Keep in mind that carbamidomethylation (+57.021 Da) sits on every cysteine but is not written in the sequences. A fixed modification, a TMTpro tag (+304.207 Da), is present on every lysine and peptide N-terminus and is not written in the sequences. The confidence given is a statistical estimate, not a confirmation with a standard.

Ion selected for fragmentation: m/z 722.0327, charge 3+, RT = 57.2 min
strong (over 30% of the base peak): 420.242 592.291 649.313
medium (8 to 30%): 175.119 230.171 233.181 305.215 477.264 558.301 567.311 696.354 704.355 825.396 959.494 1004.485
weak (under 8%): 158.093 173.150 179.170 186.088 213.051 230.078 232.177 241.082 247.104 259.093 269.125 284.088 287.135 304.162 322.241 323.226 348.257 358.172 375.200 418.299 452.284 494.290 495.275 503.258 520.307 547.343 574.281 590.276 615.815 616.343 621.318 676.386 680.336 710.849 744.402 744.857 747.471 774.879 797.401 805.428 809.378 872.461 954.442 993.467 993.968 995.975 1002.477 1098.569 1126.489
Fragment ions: 158.093 is y1-NH3, 175.119 is y1, 287.135 is y2-NH3, 304.162 is y2, 305.215 is intact tag, 358.172 is y3-NH3, 375.200 is y3, 418.299 is b1, 503.258 is y4, 547.343 is b2, 558.301 is y9²⁺, 615.815 is y10²⁺, 616.343 is y5, 676.386 is b3, 680.336 is y11²⁺, 710.849 is b9²⁺, 744.402 is y6, 744.857 is y12²⁺, 774.879 is b10²⁺, 805.428 is b4, 809.378 is y13²⁺, 872.461 is y7, 959.494 is y8, 1098.569 is y9-NH3
Possible sequences:
1) LEEEEDRSQQLQAER - confident, 99%
Modifications: only the fixed ones; Share of listed intensity explained: 24%; Bond coverage: 14 of 14; Neutral mass: 2163.076 Da; Residues the ladder does not order: none

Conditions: Sample: Rattus norvegicus. Sample conditions: material: whole brain. enzyme=trypsin. Run on Orbitrap Fusion, fragmented with HCD.